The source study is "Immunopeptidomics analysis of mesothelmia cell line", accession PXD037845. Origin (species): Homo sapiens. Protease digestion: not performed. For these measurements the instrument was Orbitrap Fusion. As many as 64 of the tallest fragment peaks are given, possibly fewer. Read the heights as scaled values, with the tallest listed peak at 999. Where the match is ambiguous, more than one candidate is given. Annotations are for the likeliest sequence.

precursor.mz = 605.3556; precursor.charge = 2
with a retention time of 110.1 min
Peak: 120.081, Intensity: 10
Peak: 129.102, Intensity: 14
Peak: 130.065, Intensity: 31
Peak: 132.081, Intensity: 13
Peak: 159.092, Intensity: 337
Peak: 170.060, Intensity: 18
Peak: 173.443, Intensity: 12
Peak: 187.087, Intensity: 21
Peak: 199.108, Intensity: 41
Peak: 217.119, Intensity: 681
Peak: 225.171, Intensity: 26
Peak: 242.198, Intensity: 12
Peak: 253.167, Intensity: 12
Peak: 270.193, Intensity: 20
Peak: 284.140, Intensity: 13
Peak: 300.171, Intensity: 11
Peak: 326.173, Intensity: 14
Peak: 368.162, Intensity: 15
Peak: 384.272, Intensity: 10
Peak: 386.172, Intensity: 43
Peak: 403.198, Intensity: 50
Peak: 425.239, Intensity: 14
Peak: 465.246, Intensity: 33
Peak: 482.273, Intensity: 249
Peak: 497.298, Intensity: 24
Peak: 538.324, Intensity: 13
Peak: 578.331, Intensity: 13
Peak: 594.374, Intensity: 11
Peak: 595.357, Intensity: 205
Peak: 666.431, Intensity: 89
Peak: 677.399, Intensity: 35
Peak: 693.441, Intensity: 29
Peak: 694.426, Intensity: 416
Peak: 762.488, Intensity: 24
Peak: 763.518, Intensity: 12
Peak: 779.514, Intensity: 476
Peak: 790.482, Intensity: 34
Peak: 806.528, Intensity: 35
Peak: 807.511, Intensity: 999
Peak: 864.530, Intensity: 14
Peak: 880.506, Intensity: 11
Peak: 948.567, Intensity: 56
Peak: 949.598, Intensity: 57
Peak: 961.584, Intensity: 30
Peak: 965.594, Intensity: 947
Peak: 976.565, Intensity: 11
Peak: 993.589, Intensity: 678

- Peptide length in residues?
  Its length is 10 residues.

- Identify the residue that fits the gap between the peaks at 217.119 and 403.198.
  Subtraction gives 186.079, which matches the residue mass of tryptophan (W) (186.079).

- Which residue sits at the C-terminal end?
  It is threonine (T).

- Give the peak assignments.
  {"imm(W)": 159.092, "y2-H2O+": 199.108, "y2+": 217.119, "a2+": 242.198, "b2-NH3+": 253.167, "b2+": 270.193, "internal-WP": 284.140, "internal-LW": 300.171, "internal-IPD": 326.173, "y3+": 403.198, "internal-PDIV": 425.239, "b4-NH3+": 465.246, "b4+": 482.273, "b8++": 497.298, "internal-PDIVL": 538.324, "b5-NH3+": 578.331, "b5+": 595.357, "a6+": 666.431, "b6-NH3+": 677.399, "b6+": 694.426, "a7+": 779.514, "b7-NH3+": 790.482, "b7+": 807.511, "a8+": 965.594, "b8-NH3+": 976.565, "b8+": 993.589}

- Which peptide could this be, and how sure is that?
  RIPDIVLWPT
Estimated confidence: confident

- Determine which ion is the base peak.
  The peak at m/z 807.511 belongs to b7+, i.e. the first 7 residues (RIPDIVL), charge 1+.

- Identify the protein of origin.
  Alkyldihydroxyacetonephosphate synthase, peroxisomal (AGPS, O00116), residues 204 to 213.